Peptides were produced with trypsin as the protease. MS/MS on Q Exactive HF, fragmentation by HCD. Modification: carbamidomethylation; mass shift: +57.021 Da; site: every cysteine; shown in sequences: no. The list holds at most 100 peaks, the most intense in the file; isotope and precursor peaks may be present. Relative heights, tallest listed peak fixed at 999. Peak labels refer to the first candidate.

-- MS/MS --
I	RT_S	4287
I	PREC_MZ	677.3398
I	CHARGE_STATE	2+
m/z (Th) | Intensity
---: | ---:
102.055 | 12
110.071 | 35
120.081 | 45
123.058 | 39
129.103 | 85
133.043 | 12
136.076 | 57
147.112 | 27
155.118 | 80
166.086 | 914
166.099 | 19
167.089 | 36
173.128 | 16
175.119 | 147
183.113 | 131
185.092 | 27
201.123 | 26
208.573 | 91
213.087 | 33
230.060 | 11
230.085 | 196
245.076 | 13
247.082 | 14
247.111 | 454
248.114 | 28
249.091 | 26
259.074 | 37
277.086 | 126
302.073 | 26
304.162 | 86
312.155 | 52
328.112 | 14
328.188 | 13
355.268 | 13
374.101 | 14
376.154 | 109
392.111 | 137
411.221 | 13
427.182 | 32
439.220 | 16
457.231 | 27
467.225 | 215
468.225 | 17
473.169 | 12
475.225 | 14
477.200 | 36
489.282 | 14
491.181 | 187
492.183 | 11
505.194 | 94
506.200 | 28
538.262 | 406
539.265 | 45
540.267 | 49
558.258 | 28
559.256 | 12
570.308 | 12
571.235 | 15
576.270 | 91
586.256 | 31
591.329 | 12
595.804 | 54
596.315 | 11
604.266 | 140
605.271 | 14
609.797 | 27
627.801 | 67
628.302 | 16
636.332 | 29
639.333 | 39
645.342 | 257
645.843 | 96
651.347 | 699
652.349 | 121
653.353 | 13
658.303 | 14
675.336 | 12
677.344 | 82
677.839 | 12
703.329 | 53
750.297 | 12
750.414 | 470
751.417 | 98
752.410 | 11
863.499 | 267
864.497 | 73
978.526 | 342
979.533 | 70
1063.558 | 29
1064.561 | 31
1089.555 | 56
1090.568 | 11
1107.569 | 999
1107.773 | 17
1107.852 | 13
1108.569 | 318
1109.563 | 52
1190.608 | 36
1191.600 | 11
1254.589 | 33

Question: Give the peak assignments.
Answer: 175.119 -> y1 +R; 304.162 -> y2 +E; 467.225 -> y3 +Y; 538.262 -> y4 +A; 651.347 -> y5 +L; 750.414 -> y6 +V; 863.499 -> y7 +L; 978.526 -> y8 +D; 1107.569 -> y9 +E; 627.801 -> y10^2 +M[Oxidation]; 247.111 -> b2 +VM[Oxidation]; 376.154 -> b3 +E; 491.181 -> b4 +D; 604.266 -> b5 +L; 703.329 -> b6 +V; 1089.555 -> y9-H2O; 1190.608 -> y10-CH4SO; 595.804 -> y10-CH4SO^2; 183.113 -> b2-CH4SO; 312.155 -> b3-CH4SO; 427.182 -> b4-CH4SO; 473.169 -> b4-H2O; 540.267 -> b5-CH4SO; 586.256 -> b5-H2O; 639.333 -> b6-CH4SO; 576.270 -> a5; 675.336 -> a6; 645.342 -> precursor-CH4SO^2; 677.344 -> precursor^2; 245.076 -> int(ED); 249.091 -> int(M[Oxidation]E-CO); 259.074 -> int(M[Oxidation]E-H2O); 277.086 -> int(M[Oxidation]E); 328.188 -> int(DLV); 374.101 -> int(M[Oxidation]ED-H2O); 392.111 -> int(M[Oxidation]ED); 457.231 -> int(EDLV); 505.194 -> int(M[Oxidation]EDL); 102.055 -> imm(E); 136.076 -> imm(Y); 248.114 -> b2 13C; 468.225 -> y3 13C; 492.183 -> b4 13C; 506.200 -> int(M[Oxidation]EDL) 13C; 539.265 -> y4 13C; 605.271 -> b5 13C; 628.302 -> y10^2 13C; 645.843 -> precursor-CH4SO^2 13C; 652.349 -> y5 13C; 653.353 -> y5 13C2; 751.417 -> y6 13C; 864.497 -> y7 13C; 979.533 -> y8 13C; 1108.569 -> y9 13C; 1109.563 -> y9 13C2; 1191.600 -> y10-CH4SO 13C

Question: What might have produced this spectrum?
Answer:
  VM[Oxidation]EDLVLAYER (near certain)